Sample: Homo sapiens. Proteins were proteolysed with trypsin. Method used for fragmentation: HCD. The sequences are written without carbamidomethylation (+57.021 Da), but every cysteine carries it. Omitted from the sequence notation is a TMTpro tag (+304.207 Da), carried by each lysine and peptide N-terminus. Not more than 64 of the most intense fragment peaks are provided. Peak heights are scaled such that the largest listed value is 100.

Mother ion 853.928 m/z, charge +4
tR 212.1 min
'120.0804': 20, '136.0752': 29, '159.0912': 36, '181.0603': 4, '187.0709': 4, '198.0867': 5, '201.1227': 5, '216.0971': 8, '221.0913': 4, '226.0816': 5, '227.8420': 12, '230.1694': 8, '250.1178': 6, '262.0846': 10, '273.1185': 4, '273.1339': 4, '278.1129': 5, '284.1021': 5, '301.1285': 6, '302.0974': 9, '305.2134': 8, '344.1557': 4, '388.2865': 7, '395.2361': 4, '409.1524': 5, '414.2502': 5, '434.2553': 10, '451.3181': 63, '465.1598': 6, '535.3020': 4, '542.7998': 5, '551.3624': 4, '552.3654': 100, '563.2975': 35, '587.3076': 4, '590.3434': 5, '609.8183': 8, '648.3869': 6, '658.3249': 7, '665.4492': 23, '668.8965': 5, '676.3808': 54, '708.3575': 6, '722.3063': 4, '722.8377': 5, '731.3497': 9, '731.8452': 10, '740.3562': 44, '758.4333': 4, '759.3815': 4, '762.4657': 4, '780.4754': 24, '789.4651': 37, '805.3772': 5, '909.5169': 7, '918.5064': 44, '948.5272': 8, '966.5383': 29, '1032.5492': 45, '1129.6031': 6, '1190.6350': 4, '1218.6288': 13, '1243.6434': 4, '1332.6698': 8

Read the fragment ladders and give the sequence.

Precursor (4+) at m/z 853.928: neutral mass 3411.683 Da.

We read the y series from the C-terminus, starting from water plus a proton (19.018):
y1 451.3181: +432.3003 = K(+304.21)
y2 552.3654: +101.0473 = T
y3 665.4492: +113.0838 = L/I
y4 780.4754: +115.0262 = D
y5 909.5169: +129.0415 = E
y6 966.5383: +57.0214 = G
y7 1129.6031: +163.0648 = Y
y8 1243.6434: +114.0403 = N
Delta (MH+ - last y): 2169.05 = an unread stretch

The b series goes from the N-terminus, and its starting value is a proton (1.007):
b1 434.2553: +433.2480 = E with the terminal +304.21
b2 563.2975: +129.0422 = E
b3 676.3808: +113.0833 = L/I
b4 789.4651: +113.0843 = L/I
b5 918.5064: +129.0413 = E
b6 1032.5492: +114.0428 = N
b7 1218.6288: +186.0796 = W
b8 1332.6698: +114.0410 = N

Between the cleavages of b 1332.6698 and y 1243.6434, by the precursor mass: 837.38 = an unread stretch

That gives EELLENWN{837.38}NYGEDLTK; these steps do not settle the rest. I and L are not distinguished.

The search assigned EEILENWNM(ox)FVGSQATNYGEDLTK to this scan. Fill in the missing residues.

837.38: M(ox)FVGSQAT, 837.369 by calculation
Calculated mass 3411.679 Da; observed 3411.683 Da.

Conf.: 0.99
Annotation: 120.0804 Imm-F, 136.0752 Imm-Y, 159.0912 Imm-W, 187.0709 int GE, 198.0867 int SQ-H2O, 216.0971 int SQ, 221.0913 int YG, 250.1178 int NY-CO, 262.0846 int NM(ox), 273.1185 int GSQ, 273.1339 int NW-CO, 278.1129 int NY, 301.1285 int NW, 302.0974 int GED, 305.2134 intact tag, 344.1557 int GSQA, 409.1524 int NM(ox)F, 434.2553 b1, 451.3181 y1, 465.1598 int YGED, 535.3020 a2, 552.3654 y2, 563.2975 b2, 648.3869 a3, 665.4492 y3, 676.3808 b3, 762.4657 y4-H2O, 780.4754 y4, 789.4651 b4, 909.5169 y5, 918.5064 b5, 948.5272 y6-H2O, 966.5383 y6, 1032.5492 b6, 1129.6031 y7, 1190.6350 a7, 1218.6288 b7, 1243.6434 y8, 1332.6698 b8